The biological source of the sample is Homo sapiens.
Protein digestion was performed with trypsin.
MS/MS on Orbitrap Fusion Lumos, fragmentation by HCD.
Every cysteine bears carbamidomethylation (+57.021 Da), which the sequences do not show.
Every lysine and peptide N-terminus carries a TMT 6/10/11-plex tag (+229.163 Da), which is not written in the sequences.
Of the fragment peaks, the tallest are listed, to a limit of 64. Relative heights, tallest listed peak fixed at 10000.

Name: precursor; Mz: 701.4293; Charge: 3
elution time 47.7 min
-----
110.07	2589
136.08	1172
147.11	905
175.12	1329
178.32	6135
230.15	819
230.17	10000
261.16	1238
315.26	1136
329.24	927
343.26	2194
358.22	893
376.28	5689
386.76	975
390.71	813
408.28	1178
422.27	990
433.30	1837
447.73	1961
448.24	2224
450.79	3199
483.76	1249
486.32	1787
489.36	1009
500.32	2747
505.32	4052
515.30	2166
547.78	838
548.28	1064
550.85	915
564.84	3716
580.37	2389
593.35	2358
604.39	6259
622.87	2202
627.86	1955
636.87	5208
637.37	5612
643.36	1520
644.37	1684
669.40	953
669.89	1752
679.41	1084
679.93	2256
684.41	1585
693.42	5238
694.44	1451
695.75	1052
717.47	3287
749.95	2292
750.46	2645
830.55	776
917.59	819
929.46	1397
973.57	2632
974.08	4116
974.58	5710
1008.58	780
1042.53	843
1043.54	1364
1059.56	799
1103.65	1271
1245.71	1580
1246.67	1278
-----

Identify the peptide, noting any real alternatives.
AKNAGVEGSLIVEK
Match confidence: near certain, 99%

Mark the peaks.
y1 376.28; y2 505.32; y3 604.39; y4 717.47; y5 830.55; y6 917.59; y8 1103.65; b3²⁺ 386.76; b4²⁺ 422.27; b5²⁺ 450.79; b6²⁺ 500.32; b7²⁺ 564.84; b8²⁺ 593.35; b9²⁺ 636.87; b10²⁺ 693.42; b11²⁺ 749.95; b9-H2O²⁺ 627.86; b10-H2O²⁺ 684.41; precursor-NH3³⁺ 695.75; cleaved tag 230.17; b9²⁺ isotope 637.37; b11²⁺ isotope 750.46

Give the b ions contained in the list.
b3, b4, b5, b6, b7, b8, b9, b10 and b11.

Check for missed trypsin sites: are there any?
After K2; 1 in total.

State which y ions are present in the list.
y1, y2, y3, y4, y5, y6 and y8.